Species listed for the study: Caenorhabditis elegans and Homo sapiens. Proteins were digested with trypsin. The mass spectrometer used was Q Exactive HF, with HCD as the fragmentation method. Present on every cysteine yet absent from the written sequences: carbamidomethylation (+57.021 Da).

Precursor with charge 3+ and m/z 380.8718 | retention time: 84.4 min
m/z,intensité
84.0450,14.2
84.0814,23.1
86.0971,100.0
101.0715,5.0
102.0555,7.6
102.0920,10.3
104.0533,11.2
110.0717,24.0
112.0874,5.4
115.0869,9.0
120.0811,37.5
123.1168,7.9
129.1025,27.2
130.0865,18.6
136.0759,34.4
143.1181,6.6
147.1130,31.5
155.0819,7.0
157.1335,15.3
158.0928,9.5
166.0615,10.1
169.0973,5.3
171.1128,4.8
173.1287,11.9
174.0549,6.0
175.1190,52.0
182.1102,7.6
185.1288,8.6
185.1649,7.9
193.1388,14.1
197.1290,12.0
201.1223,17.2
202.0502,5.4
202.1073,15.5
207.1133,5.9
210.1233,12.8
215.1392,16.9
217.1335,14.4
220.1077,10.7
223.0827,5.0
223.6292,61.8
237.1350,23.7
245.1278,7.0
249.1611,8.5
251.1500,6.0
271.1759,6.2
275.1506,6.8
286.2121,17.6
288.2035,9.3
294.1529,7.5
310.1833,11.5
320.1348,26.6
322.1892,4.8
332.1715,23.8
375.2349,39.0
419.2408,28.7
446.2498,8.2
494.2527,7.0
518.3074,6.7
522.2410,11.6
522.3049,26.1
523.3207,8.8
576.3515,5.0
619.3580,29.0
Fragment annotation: y1 +R = 175.1190, y2 +L = 288.2035, y3 +S = 375.2349, y4 +F = 522.3049, y5 +P = 619.3580, y5²⁺ = 310.1833, b2 +VH = 237.1350, b3 +G = 294.1529, y1-NH3 = 158.0928, y2-NH3 = 271.1759, Imm-L/I = 86.0971, Imm-M = 104.0533, Imm-H = 110.0717, Imm-R-NH3 = 112.0874, Imm-F = 120.0811
Candidates:
* VHGPMPFSLR, 99%
PTMs: none
Formula: C52H81N15O12S
Monoisotopic mass: 1139.5910 Da
Precursor error: +2.3 ppm
Intensity explained: 38%
Backbone bonds with an ion: 7 of 9
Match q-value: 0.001
Source protein: Peptidase M24 domain-containing protein (CELE_W08E12.7, Q9N5B3)
Residues: 283-292
Measured neutral mass: 1139.594 Da
Residues whose order the peaks leave open: V1-H2, P4-M5